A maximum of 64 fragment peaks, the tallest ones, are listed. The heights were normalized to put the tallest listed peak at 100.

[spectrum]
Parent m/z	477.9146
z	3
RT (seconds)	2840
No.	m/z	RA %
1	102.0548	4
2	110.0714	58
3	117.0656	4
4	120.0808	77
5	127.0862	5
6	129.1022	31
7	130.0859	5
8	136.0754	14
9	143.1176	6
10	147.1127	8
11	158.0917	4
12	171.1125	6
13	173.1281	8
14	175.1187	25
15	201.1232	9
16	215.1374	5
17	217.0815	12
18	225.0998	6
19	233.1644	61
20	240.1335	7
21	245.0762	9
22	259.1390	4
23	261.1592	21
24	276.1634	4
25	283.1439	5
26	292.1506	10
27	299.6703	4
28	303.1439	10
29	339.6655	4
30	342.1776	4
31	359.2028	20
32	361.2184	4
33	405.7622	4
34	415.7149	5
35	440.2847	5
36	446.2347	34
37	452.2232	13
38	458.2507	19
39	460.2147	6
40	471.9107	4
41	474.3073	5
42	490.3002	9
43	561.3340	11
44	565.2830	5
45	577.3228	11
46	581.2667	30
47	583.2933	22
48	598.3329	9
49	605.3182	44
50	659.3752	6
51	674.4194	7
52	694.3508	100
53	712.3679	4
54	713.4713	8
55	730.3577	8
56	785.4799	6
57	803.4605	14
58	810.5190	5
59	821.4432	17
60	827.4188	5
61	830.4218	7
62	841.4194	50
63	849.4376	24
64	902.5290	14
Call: [Carbamidomethyl]-RPFFPFHSPSR (low, 55%); alternatively another sequence or form (low, 45%)
Assignments: 110.0714 [imm H], 120.0808 [imm F], 158.0917 [y1-NH3], 175.1187 [y1], 283.1439 [y5-H2O^2], 292.1506 [y5^2], 342.1776 [y3-NH3], 359.2028 [y3], 446.2347 [y4], 458.2507 [b3], 471.9107 [prec-H2O^3], 565.2830 [y5-H2O], 577.3228 [a4], 583.2933 [y5], 605.3182 [b4], 730.3577 [y6], 821.4432 [a6], 827.4188 [y7], 849.4376 [b6]

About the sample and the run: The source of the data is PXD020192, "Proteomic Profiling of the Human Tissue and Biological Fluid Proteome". The sample was prepared from Homo sapiens. The sample: material: medulla oblongata; clinical group: normal. Proteolysis: trypsin. Instrument: Q Exactive HF; fragmentation: HCD.